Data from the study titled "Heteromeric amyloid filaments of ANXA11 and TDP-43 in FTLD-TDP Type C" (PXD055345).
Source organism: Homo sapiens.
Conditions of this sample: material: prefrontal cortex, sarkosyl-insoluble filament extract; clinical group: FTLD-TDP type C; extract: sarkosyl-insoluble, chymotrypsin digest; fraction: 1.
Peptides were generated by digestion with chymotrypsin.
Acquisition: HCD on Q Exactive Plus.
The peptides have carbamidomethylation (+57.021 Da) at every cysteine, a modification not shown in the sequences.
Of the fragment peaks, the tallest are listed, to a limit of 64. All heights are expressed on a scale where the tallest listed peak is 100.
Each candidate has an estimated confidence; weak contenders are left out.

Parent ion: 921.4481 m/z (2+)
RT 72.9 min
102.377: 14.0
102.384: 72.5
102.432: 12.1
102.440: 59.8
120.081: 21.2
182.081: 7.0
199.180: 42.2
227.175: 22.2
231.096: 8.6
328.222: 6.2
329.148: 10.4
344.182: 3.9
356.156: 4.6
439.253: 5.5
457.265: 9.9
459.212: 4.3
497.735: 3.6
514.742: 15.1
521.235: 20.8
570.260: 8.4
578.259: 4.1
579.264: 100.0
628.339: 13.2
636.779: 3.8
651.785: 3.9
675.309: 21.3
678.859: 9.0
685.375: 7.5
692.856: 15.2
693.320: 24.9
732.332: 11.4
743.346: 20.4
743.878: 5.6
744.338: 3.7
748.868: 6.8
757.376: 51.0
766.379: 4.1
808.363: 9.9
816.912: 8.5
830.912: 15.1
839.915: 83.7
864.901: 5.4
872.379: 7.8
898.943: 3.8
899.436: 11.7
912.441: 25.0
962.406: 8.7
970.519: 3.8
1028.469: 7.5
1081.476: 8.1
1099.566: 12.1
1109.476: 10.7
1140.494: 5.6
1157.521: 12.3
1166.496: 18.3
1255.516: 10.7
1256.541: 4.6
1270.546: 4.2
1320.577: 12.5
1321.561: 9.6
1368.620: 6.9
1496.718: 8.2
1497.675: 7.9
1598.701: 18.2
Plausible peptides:
1) IITELDEREREEFY: 99%
Formula: C81H124N20O29; Calculated mass: 1840.8843 Da; Matched intensity: 53%; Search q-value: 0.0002; Protein: V-type proton ATPase subunit D (ATP6V1D, Q9Y5K8); Position in protein: 187-200; Neutral mass: 1840.882 Da; Order not fixed by the main ion series: none
Peak annotations: 182.08 (y1) | 329.15 (y2) | 872.38 (y6) | 1028.47 (y7) | 514.74 (y7^2) | 1157.52 (y8) | 579.26 (y8^2) | 636.78 (y9^2) | 693.32 (y10^2) | 808.36 (y12^2) | 864.90 (y13^2) | 227.18 (b2) | 328.22 (b3) | 457.27 (b4) | 685.38 (b6) | 970.52 (b8) | 1099.57 (b9) | 628.34 (b10^2) | 692.86 (b11^2) | 757.38 (b12^2) | 830.91 (b13^2) | 1140.49 (y8-NH3) | 570.26 (y8-H2O^2) | 1255.52 (y9-NH3) | 1598.70 (y12-NH3) | 439.25 (b4-H2O) | 1496.72 (b12-NH3) | 748.87 (b12-NH3^2) | 199.18 (a2) | 912.44 (parent-H2O^2) | 231.10 (TE internal) | 344.18 (ITE internal) | 120.08 (immonium F)
Probable co-eluting peptide: GFGDSRGGGGNFGPGPGSNF, charge 2, m/z 920.90; its peaks: 521.24 (y5) | 578.26 (y6) | 675.31 (y7) | 732.33 (y8) | 962.41 (b11) | 1109.48 (b12) | 1166.50 (b13) | 1320.58 (b15)